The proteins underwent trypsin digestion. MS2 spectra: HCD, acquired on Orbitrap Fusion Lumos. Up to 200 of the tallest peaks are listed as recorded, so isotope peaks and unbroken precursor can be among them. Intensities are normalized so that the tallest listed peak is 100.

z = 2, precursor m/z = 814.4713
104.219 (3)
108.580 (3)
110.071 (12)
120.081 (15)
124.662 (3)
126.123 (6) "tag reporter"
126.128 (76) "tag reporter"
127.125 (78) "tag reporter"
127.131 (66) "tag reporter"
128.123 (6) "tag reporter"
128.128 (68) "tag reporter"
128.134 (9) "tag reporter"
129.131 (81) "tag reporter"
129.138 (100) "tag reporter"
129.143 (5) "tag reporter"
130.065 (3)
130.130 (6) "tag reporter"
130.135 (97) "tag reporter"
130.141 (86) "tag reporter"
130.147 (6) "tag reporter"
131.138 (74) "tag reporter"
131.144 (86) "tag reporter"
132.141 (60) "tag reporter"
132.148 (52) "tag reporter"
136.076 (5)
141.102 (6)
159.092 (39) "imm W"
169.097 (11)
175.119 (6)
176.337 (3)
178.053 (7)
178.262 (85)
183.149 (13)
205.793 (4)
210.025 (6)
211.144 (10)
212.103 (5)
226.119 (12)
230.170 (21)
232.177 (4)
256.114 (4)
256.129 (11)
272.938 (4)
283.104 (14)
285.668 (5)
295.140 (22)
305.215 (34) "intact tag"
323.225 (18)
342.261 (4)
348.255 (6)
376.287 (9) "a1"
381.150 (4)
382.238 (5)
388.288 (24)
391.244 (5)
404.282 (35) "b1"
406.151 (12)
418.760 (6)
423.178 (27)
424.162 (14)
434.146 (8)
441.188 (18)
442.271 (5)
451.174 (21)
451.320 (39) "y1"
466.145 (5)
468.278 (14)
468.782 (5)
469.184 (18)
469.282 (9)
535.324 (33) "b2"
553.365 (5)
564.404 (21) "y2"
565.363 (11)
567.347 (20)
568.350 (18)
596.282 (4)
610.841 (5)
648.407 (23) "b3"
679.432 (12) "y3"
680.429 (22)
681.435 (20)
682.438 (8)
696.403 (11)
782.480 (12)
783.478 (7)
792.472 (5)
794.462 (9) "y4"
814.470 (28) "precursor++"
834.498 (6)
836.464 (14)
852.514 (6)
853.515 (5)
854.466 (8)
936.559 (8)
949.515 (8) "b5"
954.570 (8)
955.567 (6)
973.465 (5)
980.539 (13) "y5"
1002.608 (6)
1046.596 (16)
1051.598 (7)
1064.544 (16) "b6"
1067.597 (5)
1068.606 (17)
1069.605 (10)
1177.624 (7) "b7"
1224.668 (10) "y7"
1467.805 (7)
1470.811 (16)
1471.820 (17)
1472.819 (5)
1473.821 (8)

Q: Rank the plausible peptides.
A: (tmtpro)-VMIWDDLK(tmtpro)
Match confidence: 0.99

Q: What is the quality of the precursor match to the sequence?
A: By calculation the m/z is 814.4723, which means an error of -1.2 ppm.